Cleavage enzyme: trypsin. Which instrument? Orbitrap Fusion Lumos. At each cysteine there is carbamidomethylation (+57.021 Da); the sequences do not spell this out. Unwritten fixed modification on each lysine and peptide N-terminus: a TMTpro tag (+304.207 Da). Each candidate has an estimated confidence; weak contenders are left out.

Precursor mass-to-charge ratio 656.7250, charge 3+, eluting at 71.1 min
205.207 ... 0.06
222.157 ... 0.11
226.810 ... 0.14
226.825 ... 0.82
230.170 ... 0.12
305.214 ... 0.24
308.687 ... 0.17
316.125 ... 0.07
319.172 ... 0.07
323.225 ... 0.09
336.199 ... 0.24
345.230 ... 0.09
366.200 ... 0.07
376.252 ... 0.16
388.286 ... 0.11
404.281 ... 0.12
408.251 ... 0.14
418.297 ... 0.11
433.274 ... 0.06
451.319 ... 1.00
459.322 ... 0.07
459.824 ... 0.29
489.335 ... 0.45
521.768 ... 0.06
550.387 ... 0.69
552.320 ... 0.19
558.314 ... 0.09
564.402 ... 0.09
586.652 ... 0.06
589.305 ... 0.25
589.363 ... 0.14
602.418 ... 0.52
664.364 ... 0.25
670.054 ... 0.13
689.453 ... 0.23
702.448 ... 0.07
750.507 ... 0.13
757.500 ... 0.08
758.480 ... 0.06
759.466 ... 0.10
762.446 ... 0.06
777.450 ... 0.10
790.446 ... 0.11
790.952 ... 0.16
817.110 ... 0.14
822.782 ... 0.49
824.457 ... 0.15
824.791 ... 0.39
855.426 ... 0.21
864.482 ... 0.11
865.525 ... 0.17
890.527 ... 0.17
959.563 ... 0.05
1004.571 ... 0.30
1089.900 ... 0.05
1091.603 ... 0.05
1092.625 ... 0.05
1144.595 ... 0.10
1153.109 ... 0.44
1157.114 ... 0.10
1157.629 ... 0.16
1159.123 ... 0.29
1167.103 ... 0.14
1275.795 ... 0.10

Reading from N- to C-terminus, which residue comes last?
Lysine (K).

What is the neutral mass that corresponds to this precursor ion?
1967.153 Da, which is the difference m/z − 1.00728 multiplied by 3.

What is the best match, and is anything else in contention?
AIISSGGNVDSLVK (99%)

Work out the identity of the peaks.
305.214 whole tag | 316.125 int SGGN | 376.252 b1+ | 433.274 y5++ | 451.319 y1+ | 489.335 b2+ | 550.387 y2+ | 602.418 b3+ | 689.453 b4+ | 750.507 y4+ | 758.480 b5-H2O+ | 865.525 y5+ | 890.527 b7+ | 1004.571 b8+

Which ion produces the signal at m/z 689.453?
The ion observed at m/z 689.453 is b4+. It represents the first 4 residues (AIIS), charge 1+.

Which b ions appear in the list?
b1, b2, b3, b4, b7 and b8.

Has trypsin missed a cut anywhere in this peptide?
No missed cleavages.

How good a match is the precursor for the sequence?
Calculated m/z: 656.7256; error: -0.8 ppm.